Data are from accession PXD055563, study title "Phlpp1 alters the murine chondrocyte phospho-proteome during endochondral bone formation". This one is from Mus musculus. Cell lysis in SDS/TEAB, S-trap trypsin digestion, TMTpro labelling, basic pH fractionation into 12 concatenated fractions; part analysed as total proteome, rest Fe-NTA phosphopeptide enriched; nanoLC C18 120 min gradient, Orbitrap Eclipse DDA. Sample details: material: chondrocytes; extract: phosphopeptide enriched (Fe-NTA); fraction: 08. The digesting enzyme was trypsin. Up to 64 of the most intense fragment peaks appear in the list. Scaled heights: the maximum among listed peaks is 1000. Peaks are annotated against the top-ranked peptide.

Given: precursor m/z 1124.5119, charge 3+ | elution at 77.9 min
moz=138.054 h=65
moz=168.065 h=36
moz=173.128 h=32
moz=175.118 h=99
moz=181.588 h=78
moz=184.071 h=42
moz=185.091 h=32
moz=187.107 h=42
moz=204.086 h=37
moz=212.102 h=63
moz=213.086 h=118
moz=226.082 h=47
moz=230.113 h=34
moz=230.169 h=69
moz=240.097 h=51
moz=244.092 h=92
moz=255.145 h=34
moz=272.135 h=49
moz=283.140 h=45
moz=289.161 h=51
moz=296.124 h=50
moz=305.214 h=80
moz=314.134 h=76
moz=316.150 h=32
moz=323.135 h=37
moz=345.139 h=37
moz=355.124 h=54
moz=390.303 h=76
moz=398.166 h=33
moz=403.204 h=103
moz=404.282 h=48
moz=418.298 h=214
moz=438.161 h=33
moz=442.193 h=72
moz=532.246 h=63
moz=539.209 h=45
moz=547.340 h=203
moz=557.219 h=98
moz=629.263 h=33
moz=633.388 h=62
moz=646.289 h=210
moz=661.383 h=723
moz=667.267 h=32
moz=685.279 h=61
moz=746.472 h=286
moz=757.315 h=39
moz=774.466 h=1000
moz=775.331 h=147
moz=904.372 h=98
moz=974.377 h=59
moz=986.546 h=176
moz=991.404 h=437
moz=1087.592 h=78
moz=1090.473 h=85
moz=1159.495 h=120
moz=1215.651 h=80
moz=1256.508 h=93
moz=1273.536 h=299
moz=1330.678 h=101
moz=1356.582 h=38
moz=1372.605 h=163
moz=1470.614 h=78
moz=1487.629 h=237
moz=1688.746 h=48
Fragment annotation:
175.12,y1 +R
289.16,y2 +N
403.20,y3 +N
532.25,y4 +E
646.29,y5 +N
775.33,y6 +E
904.37,y7 +E
991.40,y8 +S
1090.47,y9 +V
418.30,b1 +[TMTpro]-L
547.34,b2 +E
661.38,b3 +N
774.47,b4 +L
986.55,b6 +PD
1087.59,b7 +T
1215.65,b8 +Q
1330.68,b9 +D
272.14,y2-17
629.26,y5-17
757.32,y6-18
974.38,y8-17
1159.50,y10-98
1273.54,y11-98
1372.61,y12-98
1487.63,y13-98
390.30,a1
633.39,a3
746.47,a4
185.09,PD-28 internal
187.11,VS internal
212.10,TQ-18 internal
213.09,PD internal
226.08,EN-18 internal
230.11,TQ internal
244.09,EN internal
296.12,PDT-18 internal
314.13,PDT internal
316.15,TVD internal
345.14,DTQ internal
442.19,PDTQ internal
557.22,PDTQD internal
685.28,PDTQDQ internal
305.21,intact tag
Proposed peptide: [TMTpro]-LENLPDTQDQQTVDVNS[Phospho]VSEENENNR
Probability correct: 99%
PTMs: a TMTpro tag on the N-terminus and phosphorylation on S17; Mass error: +0.5 ppm; Bond coverage: 17 of 25; Source protein: STE20-like serine/threonine-protein kinase (Slk, O54988); Protein's organism: Mus musculus; Measured neutral mass: 3370.514 Da; Order not fixed by the main ion series: P5-D6, Q10-S17